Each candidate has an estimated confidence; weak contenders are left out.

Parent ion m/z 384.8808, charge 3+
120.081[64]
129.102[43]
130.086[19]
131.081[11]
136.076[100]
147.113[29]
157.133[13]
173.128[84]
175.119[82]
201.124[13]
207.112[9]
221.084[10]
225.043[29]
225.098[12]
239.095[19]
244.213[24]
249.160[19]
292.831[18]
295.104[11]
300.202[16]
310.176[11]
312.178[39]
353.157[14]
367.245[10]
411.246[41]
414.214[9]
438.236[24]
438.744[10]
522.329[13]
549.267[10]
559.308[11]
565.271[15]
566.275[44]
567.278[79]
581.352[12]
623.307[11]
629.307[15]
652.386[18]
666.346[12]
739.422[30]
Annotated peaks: [(175.119, "y1"), (312.178, "y2"), (411.246, "y3"), (581.352, "y5"), (652.386, "y6"), (739.422, "y7"), (438.744, "y8++"), (292.831, "y8+++"), (414.214, "b3"), (629.307, "b6"), (249.160, "a2"), (353.157, "int HSAG"), (136.076, "imm Y")]
Sequence: YLHSAGIVHR
Conf.: confident, 99%
Error: +0.5 ppm | Bond coverage: 8 of 9 | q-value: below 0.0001 | Protein's organism: Entamoeba histolytica | Measured neutral mass: 1151.621 Da | Residues whose order the peaks leave open: Y1-L2

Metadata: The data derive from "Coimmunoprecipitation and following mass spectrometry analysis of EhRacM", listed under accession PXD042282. The biological source of the sample is Entamoeba histolytica HM-1:IMSS. Sample details: strain: HM-1:IMSS; material: trophozoites; genotype: HA-EhRacM overexpression; treatment: DSP crosslinking; medium: BIS medium; extract: anti-HA co-immunoprecipitation eluate. The digest was prepared with trypsin. Note that the instrument was Orbitrap Fusion Lumos.